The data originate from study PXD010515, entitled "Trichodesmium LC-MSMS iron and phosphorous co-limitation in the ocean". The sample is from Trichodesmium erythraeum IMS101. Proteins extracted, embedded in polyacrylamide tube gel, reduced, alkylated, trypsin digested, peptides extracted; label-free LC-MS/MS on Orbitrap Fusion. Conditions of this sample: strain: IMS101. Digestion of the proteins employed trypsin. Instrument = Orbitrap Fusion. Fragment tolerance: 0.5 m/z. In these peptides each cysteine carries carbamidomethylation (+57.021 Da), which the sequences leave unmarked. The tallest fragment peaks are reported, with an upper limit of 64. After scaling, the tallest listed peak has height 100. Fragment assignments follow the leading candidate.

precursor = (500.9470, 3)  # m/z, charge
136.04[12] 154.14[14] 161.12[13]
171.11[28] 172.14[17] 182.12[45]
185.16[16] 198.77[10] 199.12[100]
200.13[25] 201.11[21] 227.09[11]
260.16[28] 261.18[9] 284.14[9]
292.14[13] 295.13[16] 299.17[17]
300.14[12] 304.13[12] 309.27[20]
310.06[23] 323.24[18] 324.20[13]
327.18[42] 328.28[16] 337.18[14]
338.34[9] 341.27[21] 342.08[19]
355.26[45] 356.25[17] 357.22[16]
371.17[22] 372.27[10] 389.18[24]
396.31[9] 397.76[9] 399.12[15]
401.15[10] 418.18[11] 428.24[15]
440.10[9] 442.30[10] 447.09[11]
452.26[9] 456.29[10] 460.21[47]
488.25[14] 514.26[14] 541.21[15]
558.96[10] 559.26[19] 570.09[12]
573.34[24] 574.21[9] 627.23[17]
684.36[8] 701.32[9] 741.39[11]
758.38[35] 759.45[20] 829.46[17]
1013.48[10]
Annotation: {"260.16": "y2 +IK", "389.18": "y3 +E", "460.21": "y4 +A", "573.34": "y5 +I", "701.32": "y6 +Q", "758.38": "y7 +G", "829.46": "y8 +A", "1013.48": "y10 +AL", "304.13": "b3 +TSD", "488.25": "b5 +IA", "559.26": "b6 +A", "337.18": "b7 2+ +L", "401.15": "b9 2+ +AG", "684.36": "y6-NH3", "741.39": "y7-NH3", "399.12": "b4-H2O", "541.21": "b6-H2O", "161.12": "a2", "574.21": "y5 isotope", "759.45": "y7 isotope"}
Leading candidate: TSDIAALAGQIAEIK, high
Chemical formula: C65H113N17O23; Error: -0.2 ppm; Explained intensity: 31%; Bond coverage: 10 of 14; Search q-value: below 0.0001; From protein: Two component transcriptional regulator, LuxR family (Tery_4491, Q10W97); Position in protein: 138-152; Residues the ladder does not order: T1-D3, I4-A5, I14-K15